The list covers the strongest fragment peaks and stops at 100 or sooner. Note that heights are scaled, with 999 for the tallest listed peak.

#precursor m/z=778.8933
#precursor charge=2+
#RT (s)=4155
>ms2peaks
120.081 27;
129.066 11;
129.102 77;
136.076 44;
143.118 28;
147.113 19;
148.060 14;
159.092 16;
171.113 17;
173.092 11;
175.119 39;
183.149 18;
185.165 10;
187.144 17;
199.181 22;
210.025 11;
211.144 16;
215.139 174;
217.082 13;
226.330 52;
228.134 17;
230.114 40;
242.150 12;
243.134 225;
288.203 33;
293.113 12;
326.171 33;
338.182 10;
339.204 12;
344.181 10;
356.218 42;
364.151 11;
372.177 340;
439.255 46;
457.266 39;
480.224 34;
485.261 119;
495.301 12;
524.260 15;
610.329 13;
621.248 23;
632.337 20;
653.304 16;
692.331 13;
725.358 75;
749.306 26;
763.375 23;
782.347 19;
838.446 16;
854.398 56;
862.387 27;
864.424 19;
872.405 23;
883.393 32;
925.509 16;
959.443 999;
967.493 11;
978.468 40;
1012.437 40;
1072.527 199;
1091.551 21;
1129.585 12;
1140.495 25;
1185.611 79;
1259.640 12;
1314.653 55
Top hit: ELEIIPLQRDDES, 99%
Mods: none | Mass error: -0.6 ppm | Backbone bonds with an ion: 7 of 12 | Organism: Rattus norvegicus | Measured neutral mass: 1555.772 Da | Order taken from the database: E1-L2, R9-S13
Fragment ions: 959.443 y8, 372.177 b3, 243.134 b2, 1072.527 y9, 215.139 a2, 485.261 b4, 1185.611 y10, 725.358 int. PLQRDD, 1314.653 y11, 356.218 int. LEI, 457.266 a4, 480.224 y8(2+), 862.387 y7, 749.306 y6, 621.248 y5, 183.149 int. IP-CO, 211.144 int. IP, 610.329 int. PLQRD, 217.082 y2-H2O, 339.204 int. PLQ, 242.150 int. LQ, 495.301 int. PLQR, 344.181 a3
Another precursor seems to contribute: TQYEAVATSNMQETEEWYR/3 at m/z 779.34, with 175.119 y1, 230.114 b2, 338.182 y2, 524.260 y3, 653.304 y4, 782.347 y5, 883.393 y6, 1012.437 y7, 1140.495 y8

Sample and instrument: Sample species: Rattus norvegicus. Conditions of this sample: strain: Brown Norway; material: visual cortex. The peptides come from proteins digested with trypsin. What were the spectra measured on? Orbitrap Exploris 480.